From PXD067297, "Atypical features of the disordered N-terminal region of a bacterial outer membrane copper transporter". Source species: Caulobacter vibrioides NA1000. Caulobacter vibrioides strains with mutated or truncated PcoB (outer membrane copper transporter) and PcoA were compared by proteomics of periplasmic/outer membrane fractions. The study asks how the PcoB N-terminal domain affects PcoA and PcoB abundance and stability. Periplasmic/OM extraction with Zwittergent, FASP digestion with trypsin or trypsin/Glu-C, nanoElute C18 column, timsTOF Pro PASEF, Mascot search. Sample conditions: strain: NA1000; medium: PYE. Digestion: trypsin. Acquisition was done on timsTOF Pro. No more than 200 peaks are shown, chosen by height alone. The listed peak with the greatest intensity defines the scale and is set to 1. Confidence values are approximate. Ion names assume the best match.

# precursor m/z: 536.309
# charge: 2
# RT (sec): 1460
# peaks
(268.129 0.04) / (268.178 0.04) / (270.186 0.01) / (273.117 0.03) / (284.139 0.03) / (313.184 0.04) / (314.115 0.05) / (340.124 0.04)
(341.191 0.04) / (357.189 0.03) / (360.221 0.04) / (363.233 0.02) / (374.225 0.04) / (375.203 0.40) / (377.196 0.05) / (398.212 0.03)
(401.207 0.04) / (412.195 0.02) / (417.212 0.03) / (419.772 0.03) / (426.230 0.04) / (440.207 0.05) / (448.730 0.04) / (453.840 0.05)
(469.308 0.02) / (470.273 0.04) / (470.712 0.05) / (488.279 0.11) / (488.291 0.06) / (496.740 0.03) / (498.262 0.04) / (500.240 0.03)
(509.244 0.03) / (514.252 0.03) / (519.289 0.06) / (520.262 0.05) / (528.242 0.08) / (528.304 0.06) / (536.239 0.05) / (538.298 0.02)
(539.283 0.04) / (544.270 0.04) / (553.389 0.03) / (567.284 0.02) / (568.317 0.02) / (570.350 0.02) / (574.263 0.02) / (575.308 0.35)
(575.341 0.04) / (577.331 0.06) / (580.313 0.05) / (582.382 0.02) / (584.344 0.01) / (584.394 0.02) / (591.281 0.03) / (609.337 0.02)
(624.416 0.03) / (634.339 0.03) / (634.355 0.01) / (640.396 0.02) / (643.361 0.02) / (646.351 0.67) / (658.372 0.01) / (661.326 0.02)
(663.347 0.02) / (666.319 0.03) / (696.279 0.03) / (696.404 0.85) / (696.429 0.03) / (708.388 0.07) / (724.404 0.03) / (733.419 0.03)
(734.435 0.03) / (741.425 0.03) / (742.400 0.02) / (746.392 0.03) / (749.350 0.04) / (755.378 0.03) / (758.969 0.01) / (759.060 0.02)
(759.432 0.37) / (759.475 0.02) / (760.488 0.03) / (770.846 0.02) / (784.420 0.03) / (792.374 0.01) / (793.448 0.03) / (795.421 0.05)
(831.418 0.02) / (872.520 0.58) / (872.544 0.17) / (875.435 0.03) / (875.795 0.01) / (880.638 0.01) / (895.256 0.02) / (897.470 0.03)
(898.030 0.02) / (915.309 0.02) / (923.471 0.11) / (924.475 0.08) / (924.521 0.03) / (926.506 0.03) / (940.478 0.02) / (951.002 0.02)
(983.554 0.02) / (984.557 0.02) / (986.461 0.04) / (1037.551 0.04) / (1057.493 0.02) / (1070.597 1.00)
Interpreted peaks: [(360.221, "y4"), (488.279, "y6 +AG"), (575.308, "y7 +S"), (646.351, "y8 +A"), (759.432, "y9 +L"), (872.520, "y10 +L"), (313.184, "b3 +AQL"), (584.344, "b6 +LAS"), (741.425, "y9-H2O"), (742.400, "y9-NH3"), (983.554, "y11-NH3"), (273.117, "int(SAGG)"), (984.557, "y11-NH3 13C")]
Rank 1: AQLLASAGGGVK 99%
Modifications: none
Share of listed intensity explained: 29%
Bond coverage: 6 of 11
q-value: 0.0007
Protein: 4-hydroxythreonine-4-phosphate dehydrogenase (pdxA, Q9A7N4)
Location: 41-52
Organism: Caulobacter vibrioides
Termini: one end was not made by the enzyme